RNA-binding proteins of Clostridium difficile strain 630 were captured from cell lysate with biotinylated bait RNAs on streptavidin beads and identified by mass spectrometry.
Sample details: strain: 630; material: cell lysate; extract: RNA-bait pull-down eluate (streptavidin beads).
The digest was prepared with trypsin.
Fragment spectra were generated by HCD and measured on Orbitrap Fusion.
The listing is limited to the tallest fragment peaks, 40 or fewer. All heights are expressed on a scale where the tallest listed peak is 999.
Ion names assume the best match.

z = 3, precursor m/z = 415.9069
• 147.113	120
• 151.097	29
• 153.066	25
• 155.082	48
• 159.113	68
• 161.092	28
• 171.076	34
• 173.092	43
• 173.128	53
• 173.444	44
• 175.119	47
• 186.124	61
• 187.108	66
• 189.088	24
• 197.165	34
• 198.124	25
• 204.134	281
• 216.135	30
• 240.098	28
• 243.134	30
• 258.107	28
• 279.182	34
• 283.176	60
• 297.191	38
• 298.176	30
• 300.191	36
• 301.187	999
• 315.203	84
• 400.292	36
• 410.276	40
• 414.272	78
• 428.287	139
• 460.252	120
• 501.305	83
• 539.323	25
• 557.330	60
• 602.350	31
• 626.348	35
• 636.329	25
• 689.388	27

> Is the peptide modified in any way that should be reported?
No.

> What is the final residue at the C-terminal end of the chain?
K (lysine).

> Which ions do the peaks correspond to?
{"y1 +K": 147.113, "y2 +G": 204.134, "y3 +P": 301.187, "y3(2+)": 151.097, "y4 +L": 414.272, "y5 +S": 501.305, "y6 +T": 602.350, "y7 +S": 689.388, "b2 +KS": 216.135, "b3 +V": 315.203, "b4 +L": 428.287, "b5 +E": 557.330, "y2-H2O": 186.124, "y2-NH3": 187.108, "y3-H2O": 283.176, "b2-H2O": 198.124, "b3-H2O": 297.191, "b3-NH3": 298.176, "b4-H2O": 410.276, "b5-H2O": 539.323, "b6-H2O": 626.348, "a4": 400.292, "internal PG": 155.082, "internal ST-CO": 161.092, "internal ST-H2O": 171.076, "internal ST": 189.088, "internal LE": 243.134, "internal SVL": 300.191}

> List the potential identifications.
KSVLESTSLPGK
Match confidence: confident, 99%